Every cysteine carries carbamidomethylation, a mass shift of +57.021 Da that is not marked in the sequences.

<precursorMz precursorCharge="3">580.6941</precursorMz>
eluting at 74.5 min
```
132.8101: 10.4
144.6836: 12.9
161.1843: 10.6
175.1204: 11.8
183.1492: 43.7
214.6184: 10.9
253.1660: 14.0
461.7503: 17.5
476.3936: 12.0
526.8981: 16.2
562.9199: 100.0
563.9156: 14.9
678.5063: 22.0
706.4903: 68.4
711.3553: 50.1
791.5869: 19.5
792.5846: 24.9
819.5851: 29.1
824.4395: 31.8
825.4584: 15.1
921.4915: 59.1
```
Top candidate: LRLPILLPLGGQFFR (prob. 0.90)
Theoretical neutral mass: 1739.0610 Da | Mass error: -0.3 ppm | Share of listed intensity explained: 48% | Backbone bonds with an ion: 5 of 14 | Precursor neutral mass: 1739.060 Da | Order not shown by the fragments: L1-L6, G10-F14
Interpreted peaks: 175.1204 -> y1 +R, 711.3553 -> y6, 824.4395 -> y7 +L, 921.4915 -> y8 +P, 706.4903 -> b6, 819.5851 -> b7 +L, 253.1660 -> b2-NH3, 791.5869 -> a7

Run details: Species listed for the study: Mus musculus and Rattus norvegicus. The digestion used trypsin.